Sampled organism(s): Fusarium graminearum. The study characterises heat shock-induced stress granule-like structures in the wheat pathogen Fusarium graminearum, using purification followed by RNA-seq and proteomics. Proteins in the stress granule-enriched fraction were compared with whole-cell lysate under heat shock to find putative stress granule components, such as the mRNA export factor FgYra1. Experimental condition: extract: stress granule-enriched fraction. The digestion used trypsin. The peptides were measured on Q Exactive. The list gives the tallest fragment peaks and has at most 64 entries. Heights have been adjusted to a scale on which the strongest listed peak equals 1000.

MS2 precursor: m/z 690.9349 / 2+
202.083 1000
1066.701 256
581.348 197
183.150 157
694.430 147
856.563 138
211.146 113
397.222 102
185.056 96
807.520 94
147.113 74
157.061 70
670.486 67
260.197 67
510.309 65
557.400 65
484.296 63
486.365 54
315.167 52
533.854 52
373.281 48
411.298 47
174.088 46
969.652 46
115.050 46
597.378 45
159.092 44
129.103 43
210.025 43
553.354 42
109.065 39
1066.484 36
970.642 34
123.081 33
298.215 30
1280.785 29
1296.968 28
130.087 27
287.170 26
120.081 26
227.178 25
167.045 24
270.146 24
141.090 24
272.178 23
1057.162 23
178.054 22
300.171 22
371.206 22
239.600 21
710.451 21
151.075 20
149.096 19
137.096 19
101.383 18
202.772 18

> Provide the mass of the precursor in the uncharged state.
Multiplying (m/z − 1.00728) by 2 gives a neutral mass of 1379.855 Da.

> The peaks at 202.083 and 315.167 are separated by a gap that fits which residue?
Gap 113.084: leucine or isoleucine (L/I), residue mass 113.084.

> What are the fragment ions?
y1 +K at 147.113, y2 +L at 260.197, y3 +L at 373.281, y4 +I at 486.365, y5 +A at 557.400, y6 +L at 670.486, y7 +W at 856.563, y8 +L at 969.652, y9 +P at 1066.701, y9^2 at 533.854, b2 +SN at 202.083, b3 +L at 315.167, y1-H2O at 129.103, y1-NH3 at 130.087, b2-NH3 at 185.056, a2 at 174.088, a3 at 287.170, LP-CO internal at 183.150, LP internal at 211.146, LW-CO internal at 272.178, LAI internal at 298.215, LW internal at 300.171, WLA internal at 371.206, PLW internal at 397.222, LAIL internal at 411.298, LWLA internal at 484.296, LPLW internal at 510.309, PLWLA internal at 581.348, PLWLAI internal at 694.430, imm W at 159.092

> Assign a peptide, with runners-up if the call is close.
SNLPLWLAILLK, probability 99%

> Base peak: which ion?
That's b2 at m/z 202.083, in other words the first 2 residues (SN), charge 1+.